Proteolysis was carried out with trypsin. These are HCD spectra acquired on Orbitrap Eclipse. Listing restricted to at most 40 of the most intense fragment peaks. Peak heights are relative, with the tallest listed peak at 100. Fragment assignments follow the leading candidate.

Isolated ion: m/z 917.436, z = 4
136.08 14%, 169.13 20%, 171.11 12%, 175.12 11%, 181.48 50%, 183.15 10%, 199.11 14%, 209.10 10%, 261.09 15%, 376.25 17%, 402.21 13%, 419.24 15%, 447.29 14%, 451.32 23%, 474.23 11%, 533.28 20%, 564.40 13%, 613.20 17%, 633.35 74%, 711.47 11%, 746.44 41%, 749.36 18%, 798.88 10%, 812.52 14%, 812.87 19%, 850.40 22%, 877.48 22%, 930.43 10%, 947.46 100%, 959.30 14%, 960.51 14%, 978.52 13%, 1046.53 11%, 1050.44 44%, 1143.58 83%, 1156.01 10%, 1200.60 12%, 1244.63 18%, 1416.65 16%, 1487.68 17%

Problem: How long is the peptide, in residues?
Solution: Its length is 30 residues.

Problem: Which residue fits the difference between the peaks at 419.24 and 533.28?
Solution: The gap comes to 114.04. The residue that fits is asparagine (N), residue mass 114.04.

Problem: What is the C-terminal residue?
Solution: R = arginine.

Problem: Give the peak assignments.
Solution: 136.08 is immonium Y, 171.11 is int(TP-CO), 175.12 is y1, 199.11 is int(TP), 209.10 is int(AH), 376.25 is b1, 402.21 is y3-NH3, 419.24 is y3, 447.29 is b2, 474.23 is y8^2, 533.28 is y4, 633.35 is b4, 746.44 is b5, 749.36 is y6, 812.87 is b12^2, 850.40 is y7, 877.48 is b6, 930.43 is y8-NH3, 947.46 is y8, 960.51 is b7-H2O, 978.52 is b7, 1046.53 is y9, 1050.44 is b16^2, 1143.58 is y10, 1244.63 is y11, 1416.65 is b10, 1487.68 is b11

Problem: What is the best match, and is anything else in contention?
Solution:
1. [+304.2071]-AAADLMTYC[+57.0215]DAHAC[+57.0215]EDPLITPVPTSENPFR | 99%